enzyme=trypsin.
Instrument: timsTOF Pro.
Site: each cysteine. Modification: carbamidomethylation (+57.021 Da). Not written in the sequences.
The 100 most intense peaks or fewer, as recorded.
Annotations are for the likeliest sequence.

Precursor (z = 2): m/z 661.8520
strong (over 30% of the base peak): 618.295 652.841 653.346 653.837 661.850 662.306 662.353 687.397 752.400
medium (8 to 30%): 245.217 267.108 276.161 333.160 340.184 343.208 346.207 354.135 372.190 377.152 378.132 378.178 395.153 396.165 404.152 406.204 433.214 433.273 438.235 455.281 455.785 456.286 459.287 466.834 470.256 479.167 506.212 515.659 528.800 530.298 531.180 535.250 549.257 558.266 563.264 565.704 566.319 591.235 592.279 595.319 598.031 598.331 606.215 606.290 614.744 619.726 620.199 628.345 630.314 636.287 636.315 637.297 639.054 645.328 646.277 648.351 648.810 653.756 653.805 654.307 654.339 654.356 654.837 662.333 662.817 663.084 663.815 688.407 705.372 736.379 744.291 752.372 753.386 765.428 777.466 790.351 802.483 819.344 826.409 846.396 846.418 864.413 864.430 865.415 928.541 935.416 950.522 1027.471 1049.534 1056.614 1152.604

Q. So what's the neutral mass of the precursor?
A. Computed: 1321.689 Da. Method: (m/z − 1.00728) × 2.

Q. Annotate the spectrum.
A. y3 +AQK = 346.207 | y4 +L = 459.287 | y6 +LD = 687.397 | y8 +QL = 928.541 | y9 +Q = 1056.614 | y9^2 = 528.800 | b2 +EH = 267.108 | b5 +QQL = 636.315 | b7 +LD = 864.413 | b3-18 = 377.152 | b3-17 = 378.132 | b5-18 = 618.295 | b7-18 = 846.418 | precursor-18^2 = 652.841 | precursor-17^2 = 653.346 | precursor^2 = 661.850 | int LLDL = 455.281 | int QLLD = 470.256 | int LLDL M+1 = 456.286 | y6 M+1 = 688.407 | b7 M+1 = 865.415

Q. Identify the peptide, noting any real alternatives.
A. EHQQLLDLAQK
Posterior probability: 95%

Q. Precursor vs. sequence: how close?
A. Since the calculated m/z is 661.8568, the error works out to -7.2 ppm.